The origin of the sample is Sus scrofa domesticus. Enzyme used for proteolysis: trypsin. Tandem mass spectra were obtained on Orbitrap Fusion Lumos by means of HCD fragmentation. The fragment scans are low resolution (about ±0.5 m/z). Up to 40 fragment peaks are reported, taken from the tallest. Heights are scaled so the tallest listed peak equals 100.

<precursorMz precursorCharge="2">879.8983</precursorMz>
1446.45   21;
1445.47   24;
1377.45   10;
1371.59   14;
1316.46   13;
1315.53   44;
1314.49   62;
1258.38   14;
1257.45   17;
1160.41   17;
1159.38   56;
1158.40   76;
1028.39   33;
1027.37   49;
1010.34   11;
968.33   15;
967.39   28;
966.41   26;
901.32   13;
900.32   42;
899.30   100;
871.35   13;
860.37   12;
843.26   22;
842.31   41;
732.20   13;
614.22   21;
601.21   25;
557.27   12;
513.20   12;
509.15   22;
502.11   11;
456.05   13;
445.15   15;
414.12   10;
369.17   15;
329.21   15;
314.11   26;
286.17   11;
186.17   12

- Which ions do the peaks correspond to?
  329.21 -> y3; 557.27 -> y5; 614.22 -> y6; 842.31 -> y8; 899.30 -> y9; 1027.37 -> y10; 1158.40 -> y11; 1257.45 -> y12; 1314.49 -> y13; 1445.47 -> y14; 186.17 -> b3; 314.11 -> b4; 445.15 -> b5; 502.11 -> b6; 601.21 -> b7; 732.20 -> b8; 860.37 -> b9; 1010.34 -> y10-NH3; 900.32 -> y9+i; 1028.39 -> y10+i; 1159.38 -> y11+i; 1258.38 -> y12+i; 1315.53 -> y13+i; 1446.45 -> y14+i

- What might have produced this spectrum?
  GGAQMGVMQGPMGPMGPR (confidence 99%)

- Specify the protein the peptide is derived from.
  Collagen type II alpha 1 chain (COL2A1, A0A8D0WGK8), residues 192 to 209 (other genes whose proteins hold it: 3).